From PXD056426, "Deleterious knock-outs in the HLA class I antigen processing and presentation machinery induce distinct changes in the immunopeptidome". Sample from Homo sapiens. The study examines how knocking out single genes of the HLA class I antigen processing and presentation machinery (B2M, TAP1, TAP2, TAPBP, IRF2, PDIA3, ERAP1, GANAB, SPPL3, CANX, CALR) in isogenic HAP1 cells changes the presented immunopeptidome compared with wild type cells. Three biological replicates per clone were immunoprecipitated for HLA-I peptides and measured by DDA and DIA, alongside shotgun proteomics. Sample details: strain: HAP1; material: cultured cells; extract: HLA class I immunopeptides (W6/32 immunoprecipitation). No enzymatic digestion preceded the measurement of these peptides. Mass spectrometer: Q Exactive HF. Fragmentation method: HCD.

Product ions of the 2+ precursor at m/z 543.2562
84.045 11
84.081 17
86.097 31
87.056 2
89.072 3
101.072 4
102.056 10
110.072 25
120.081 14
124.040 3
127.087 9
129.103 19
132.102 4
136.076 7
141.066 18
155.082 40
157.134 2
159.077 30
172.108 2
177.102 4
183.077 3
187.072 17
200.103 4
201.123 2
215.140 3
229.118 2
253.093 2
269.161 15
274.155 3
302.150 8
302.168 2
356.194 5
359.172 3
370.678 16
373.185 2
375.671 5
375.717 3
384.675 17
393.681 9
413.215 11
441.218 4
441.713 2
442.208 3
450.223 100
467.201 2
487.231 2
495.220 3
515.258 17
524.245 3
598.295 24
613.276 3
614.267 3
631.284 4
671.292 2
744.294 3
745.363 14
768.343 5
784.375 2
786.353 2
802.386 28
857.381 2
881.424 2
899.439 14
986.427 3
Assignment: GEPGFGQGSHL
Chance of being right: 0.99
PTMs: none; Chemical formula: C47H68N14O16; Monoisotopic mass: 1084.4938 Da; Precursor mass error: +3.8 ppm; Share of listed intensity explained: 68%; Cleavages seen: 8 of 10; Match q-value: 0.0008; Neutral mass: 1084.498 Da; Stretches of unproven order: G1-E2, G6-Q7
Fragment matches: 450.22 (y9^2), 155.08 (internal-PG), 86.10 (immonium L/I), 159.08 (a2), 802.39 (y8), 110.07 (immonium H), 598.30 (y6), 187.07 (b2), 269.16 (y2), 120.08 (immonium F), 745.36 (y7), 899.44 (y9), 413.22 (y4), 84.05 (immonium E-H2O), 102.06 (immonium E), 127.09 (internal-PG-CO), 302.15 (internal-PGF), 356.19 (y3), 101.07 (immonium Q), 441.22 (y9-H2O^2), 132.10 (y1), 359.17 (internal-PGFG), 524.25 (y5-NH3), 487.23 (internal-PGFGQ), 441.71 (y9-NH3^2), 881.42 (y9-H2O), 784.38 (y8-H2O), 373.19 (y7^2)